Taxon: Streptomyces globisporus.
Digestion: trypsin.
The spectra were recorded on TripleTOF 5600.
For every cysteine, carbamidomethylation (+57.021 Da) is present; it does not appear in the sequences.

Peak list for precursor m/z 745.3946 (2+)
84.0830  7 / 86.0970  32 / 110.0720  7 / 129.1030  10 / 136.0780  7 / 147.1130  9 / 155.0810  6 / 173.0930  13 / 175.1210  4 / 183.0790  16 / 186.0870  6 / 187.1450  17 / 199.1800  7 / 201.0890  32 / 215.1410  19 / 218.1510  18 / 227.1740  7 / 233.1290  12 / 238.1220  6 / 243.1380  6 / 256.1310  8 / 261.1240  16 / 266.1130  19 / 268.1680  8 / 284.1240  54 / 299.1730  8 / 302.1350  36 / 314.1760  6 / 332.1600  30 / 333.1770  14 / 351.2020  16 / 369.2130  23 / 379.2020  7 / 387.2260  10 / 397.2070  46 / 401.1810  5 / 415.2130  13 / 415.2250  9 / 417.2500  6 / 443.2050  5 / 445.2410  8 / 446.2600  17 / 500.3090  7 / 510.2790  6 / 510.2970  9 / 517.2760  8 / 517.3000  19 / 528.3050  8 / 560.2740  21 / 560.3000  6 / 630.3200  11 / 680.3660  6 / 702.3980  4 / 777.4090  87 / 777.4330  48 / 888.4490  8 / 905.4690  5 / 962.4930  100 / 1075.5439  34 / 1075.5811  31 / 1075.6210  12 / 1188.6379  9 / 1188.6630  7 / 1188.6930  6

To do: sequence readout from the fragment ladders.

A neutral mass of 1488.775 Da follows from the precursor at m/z 745.3946 with charge 2+.

y series, C-terminal end first, starting from the mass of water plus a proton (19.018):
y1 147.1130: +128.0952 = K
y2 218.1510: +71.0380 = A
y3 333.1770: +115.0260 = D
y4 446.2600: +113.0830 = L/I
y5 517.3000: +71.0400 = A
y6 680.3660: +163.0660 = Y
y7 777.4090: +97.0430 = P
y8 905.4690: +128.0600 = Q
y9 962.4930: +57.0240 = G
y10 1075.5811: +113.0881 = L/I
y11 1188.6630: +113.0819 = L/I
Beyond the last y ion, up to the whole peptide (MH+): 301.12 = maybe D + W; order not shown

b ions read from the N-terminal end; the starting point is a proton (1.007):
b2 201.0890: +200.0817 = maybe A + E; order not shown
b3 302.1350: +101.0460 = T
b4 415.2130: +113.0780 = L/I
b5 528.3050: +113.0920 = L/I

Putting the steps together: <gap 200.0817>TLLGQPYALDAK. This is not a full sequence. Leu and Ile weigh the same, so both are written L.

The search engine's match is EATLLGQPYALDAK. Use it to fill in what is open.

The gap of 200.0817 is EA, calculated 200.080.
The peptide's calculated mass is 1488.782 Da.

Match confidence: high
Ion assignments:
962.4930 → y9+
777.4090 → y7+
284.1240 → b3-H2O+
397.2070 → b4-H2O+
302.1350 → b3+
201.0890 → b2+
86.0970 → immonium L/I
1075.5811 → y10+
332.1600 → int. PYA
560.2740 → int. PYALD
517.3000 → y5+
215.1410 → int. TL
218.1510 → y2+
446.2600 → y4+
187.1450 → int. TL-CO
183.0790 → b2-H2O+
261.1240 → int. PY
333.1770 → y3+
173.0930 → a2+
415.2130 → b4+
233.1290 → int. PY-CO
387.2260 → a4+
129.1030 → y1-H2O+
147.1130 → y1+
510.2970 → b5-H2O+
528.3050 → b5+
299.1730 → int. LGQ
888.4490 → y8-NH3+
227.1740 → int. LL
500.3090 → a5+
1188.6630 → y11+
136.0780 → immonium Y
199.1800 → int. LL-CO
186.0870 → int. GQ
680.3660 → y6+
905.4690 → y8+